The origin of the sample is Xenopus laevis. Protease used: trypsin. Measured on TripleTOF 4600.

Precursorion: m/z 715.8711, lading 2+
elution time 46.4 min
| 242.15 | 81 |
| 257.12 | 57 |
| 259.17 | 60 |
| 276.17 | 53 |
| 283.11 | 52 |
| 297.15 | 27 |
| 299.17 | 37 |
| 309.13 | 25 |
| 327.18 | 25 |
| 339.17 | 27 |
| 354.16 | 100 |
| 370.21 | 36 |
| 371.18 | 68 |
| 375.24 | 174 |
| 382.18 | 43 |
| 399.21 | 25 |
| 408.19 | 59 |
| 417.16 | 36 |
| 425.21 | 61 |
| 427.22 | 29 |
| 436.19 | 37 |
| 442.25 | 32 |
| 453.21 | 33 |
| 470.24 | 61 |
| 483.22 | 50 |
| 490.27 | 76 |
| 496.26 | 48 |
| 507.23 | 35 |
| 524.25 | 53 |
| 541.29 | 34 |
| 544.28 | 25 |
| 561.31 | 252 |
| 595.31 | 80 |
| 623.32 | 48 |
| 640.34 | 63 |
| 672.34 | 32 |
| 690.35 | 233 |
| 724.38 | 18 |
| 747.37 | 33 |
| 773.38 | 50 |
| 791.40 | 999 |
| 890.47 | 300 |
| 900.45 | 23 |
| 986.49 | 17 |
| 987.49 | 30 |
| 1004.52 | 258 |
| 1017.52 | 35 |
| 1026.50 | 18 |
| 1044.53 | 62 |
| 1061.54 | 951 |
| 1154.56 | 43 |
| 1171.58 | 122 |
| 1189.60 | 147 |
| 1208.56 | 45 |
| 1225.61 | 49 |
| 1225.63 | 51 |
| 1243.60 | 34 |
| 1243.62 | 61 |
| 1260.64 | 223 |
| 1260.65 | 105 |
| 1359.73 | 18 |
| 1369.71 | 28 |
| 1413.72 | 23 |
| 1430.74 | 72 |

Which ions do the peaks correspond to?
y2 +TR = 276.17 | y3 +V = 375.24 | y4 +D = 490.27 | y5 +A = 561.31 | y6 +E = 690.35 | y7 +T = 791.40 | y8 +V = 890.47 | y9 +N = 1004.52 | y10 +G = 1061.54 | y11 +Q = 1189.60 | y11²⁺ = 595.31 | y12 +A = 1260.64 | b3 +AVA = 242.15 | b4 +Q = 370.21 | b5 +G = 427.22 | b6 +N = 541.29 | b7 +V = 640.34 | y5-NH3 = 544.28 | y6-H2O = 672.34 | y7-H2O = 773.38 | y9-H2O = 986.49 | y9-NH3 = 987.49 | y10-NH3 = 1044.53 | y11-H2O = 1171.58 | y12-NH3 = 1243.60 | b6-NH3 = 524.25 | b7-NH3 = 623.32 | b8-NH3 = 724.38 | precursor = 1430.74 | int. QGNV = 399.21 | int. TEAD = 417.16

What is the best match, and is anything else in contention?
1. AVAQGNVTEADVTR, probability 99%

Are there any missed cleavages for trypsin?
There are none.

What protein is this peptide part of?
Cytochrome b-c1 complex subunit 2, mitochondrial (XELAEV_18047636mg, A0A974H1R4), residues 390 to 403 (shared; other genes: 2).